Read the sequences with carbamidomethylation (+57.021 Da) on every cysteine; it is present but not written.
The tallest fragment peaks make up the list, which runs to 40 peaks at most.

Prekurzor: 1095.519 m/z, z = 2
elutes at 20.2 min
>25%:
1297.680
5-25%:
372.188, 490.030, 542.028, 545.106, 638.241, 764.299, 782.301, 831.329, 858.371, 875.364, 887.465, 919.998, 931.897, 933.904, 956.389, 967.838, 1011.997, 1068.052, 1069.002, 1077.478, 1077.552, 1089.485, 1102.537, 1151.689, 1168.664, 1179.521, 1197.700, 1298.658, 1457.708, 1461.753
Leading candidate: GSTSGPDQYPVDVTPDNIATR (confidence 60%)
Measured neutral mass: 2189.023 Da
Explained peaks: 875.364 -> b9-H2O, 887.465 -> y8, 1089.485 -> b11, 1297.680 -> y12

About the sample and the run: Sample details: organism: Schwanniomyces etchellsii; strain: CECT 11406; material: yeast cells. The digesting enzyme was trypsin. The spectra were recorded on TripleTOF 6600+.